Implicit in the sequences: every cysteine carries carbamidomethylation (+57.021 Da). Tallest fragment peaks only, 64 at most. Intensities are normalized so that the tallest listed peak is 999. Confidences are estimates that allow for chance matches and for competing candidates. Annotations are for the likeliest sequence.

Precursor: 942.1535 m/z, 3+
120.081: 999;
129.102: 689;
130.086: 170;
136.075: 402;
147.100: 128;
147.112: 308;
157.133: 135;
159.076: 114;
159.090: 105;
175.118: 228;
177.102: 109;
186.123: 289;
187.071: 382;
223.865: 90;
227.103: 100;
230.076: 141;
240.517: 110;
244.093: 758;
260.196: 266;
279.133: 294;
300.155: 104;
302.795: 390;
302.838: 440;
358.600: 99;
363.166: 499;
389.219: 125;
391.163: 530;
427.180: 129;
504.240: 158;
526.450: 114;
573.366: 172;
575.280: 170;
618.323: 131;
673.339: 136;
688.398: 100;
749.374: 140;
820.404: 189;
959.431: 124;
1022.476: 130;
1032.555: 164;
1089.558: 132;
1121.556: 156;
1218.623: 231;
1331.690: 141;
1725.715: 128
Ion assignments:
147.11	y1
260.20	y2
573.37	y5
688.40	y6
1032.56	y9
1218.62	y11
1331.69	y12
187.07	b2
244.09	b3
391.16	b4
504.24	b5
575.28	b6
1022.48	b10
1121.56	b11
129.10	y1-H2O
130.09	y1-NH3
159.08	a2
363.17	a4
186.12	int GK
300.16	int LAD
389.22	int AGFI
120.08	Imm-F
Interpretation: DAGFIAFGKDVMAAVLADKTDDIEALK
Reliability: 99%
Modified residues: none | Molecular formula: C126H202N30O41S | Calculated mass: 2823.4364 Da | Precursor mass error: +0.8 ppm | Intensity explained: 62% | Cleavages seen: 14 of 26 | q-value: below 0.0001 | Order taken from the database: D1-A2, F7-D10, M12-V15, A17-D18, K19-D21, I23-A25

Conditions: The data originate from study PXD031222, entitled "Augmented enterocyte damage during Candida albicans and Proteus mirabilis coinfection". Organisms in this study: Candida albicans and Proteus mirabilis HI4320. Digestion enzyme: trypsin. Spectra were acquired on Q Exactive HF.